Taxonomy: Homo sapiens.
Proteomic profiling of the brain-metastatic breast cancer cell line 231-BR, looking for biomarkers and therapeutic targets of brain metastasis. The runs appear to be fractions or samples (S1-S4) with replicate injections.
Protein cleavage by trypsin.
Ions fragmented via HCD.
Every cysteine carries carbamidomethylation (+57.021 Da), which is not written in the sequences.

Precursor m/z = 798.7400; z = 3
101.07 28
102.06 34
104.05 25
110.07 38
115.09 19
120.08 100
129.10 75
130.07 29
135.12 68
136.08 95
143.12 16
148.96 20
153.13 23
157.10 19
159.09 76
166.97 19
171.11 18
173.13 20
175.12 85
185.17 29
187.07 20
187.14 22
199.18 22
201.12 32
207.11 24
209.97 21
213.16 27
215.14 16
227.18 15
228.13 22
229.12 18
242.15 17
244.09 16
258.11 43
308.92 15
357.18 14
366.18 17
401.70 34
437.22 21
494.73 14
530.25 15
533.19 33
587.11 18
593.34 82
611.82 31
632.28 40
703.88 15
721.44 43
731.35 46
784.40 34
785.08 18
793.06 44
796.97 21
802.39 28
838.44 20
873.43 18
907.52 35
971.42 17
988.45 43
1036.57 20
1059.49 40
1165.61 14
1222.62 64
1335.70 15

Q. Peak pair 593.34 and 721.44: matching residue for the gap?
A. The difference is 128.10, which corresponds to lysine (K), residue mass 128.09.

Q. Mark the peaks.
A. 175.12 = y(1) | 593.34 = y(5) | 721.44 = y(6) | 907.52 = y(7) | 1036.57 = y(8) | 1165.61 = y(9) | 1222.62 = y(10) | 611.82 = y(10)^2+ | 1335.70 = y(11) | 703.88 = y(12)^2+ | 632.28 = b(5) | 731.35 = b(6) | 366.18 = b(6)^2+ | 802.39 = b(7) | 401.70 = b(7)^2+ | 873.43 = b(8) | 437.22 = b(8)^2+ | 988.45 = b(9) | 494.73 = b(9)^2+ | 1059.49 = b(10) | 530.25 = b(10)^2+ | 357.18 = b(6)-H2O^2+ | 971.42 = b(9)-NH3 | 793.06 = prec-NH3^3+ | 143.12 = int(VA-CO) | 171.11 = int(VA) | 187.07 = int(AD) | 201.12 = int(EV-CO) | 229.12 = int(EV) | 242.15 = int(VAA) | 258.11 = int(AAD) | 102.06 = imm(E) | 104.05 = imm(M) | 136.08 = imm(Y) | 159.09 = imm(W)

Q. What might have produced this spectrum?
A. (carb)-RMATEVAADALGEEWKGYVVR
Estimated confidence: 0.90

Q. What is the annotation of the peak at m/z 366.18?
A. m/z: 366.18 | Ion: b(6)^2+ | Description: the first 6 residues (RMATEV), charge 2+